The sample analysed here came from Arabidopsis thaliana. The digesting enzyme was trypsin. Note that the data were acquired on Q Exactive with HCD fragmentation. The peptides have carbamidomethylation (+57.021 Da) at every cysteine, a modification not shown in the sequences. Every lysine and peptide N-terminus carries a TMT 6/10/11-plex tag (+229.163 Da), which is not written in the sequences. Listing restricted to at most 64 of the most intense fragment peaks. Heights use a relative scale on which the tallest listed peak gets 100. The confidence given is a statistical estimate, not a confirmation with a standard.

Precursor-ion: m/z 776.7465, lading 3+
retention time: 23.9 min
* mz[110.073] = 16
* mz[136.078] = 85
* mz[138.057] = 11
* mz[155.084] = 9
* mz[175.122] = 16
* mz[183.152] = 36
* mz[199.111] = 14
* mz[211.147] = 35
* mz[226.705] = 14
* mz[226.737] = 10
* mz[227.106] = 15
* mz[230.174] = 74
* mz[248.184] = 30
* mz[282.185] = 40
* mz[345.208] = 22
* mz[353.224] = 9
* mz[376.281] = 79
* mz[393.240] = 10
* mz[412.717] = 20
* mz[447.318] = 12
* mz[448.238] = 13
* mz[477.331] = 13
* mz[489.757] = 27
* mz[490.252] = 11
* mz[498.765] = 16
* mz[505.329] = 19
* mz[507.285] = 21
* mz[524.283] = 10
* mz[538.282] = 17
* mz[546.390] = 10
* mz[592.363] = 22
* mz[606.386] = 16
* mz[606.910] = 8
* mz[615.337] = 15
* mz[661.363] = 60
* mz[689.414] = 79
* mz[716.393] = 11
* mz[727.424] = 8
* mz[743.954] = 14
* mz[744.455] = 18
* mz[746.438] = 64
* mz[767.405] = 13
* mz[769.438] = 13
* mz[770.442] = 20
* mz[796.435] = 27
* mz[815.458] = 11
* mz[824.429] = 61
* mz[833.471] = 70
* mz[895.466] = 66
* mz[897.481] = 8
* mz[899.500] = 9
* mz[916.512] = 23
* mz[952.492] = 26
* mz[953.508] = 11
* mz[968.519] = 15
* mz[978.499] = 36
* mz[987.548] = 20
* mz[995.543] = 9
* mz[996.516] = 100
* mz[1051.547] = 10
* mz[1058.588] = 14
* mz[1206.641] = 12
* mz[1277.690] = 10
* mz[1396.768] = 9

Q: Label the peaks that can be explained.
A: [(136.078, "imm Y"), (155.084, "int GP"), (183.152, "int PL-CO"), (199.111, "int TP"), (211.147, "int PL"), (230.174, "cleaved tag"), (282.185, "int PLA"), (345.208, "y(4)++"), (353.224, "int PLAA"), (376.281, "y(1)"), (393.240, "b(1)"), (505.329, "y(2)"), (507.285, "b(3)"), (592.363, "y(3)"), (661.363, "b(5)"), (689.414, "y(4)"), (746.438, "y(5)"), (796.435, "a(6)"), (815.458, "y(6)-H2O"), (824.429, "b(6)"), (833.471, "y(6)"), (895.466, "b(7)"), (916.512, "y(7)-CH4SO"), (968.519, "a(8)"), (978.499, "b(8)-H2O"), (987.548, "y(8)-CH4SO"), (996.516, "b(8)"), (1051.547, "y(8)"), (1058.588, "y(9)-CH4SO"), (1277.690, "b(11)")]

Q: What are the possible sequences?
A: YGGPGYATPLAAM[+15.9949]SGPSEK
Reliability: 99%

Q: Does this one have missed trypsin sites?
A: No site was missed.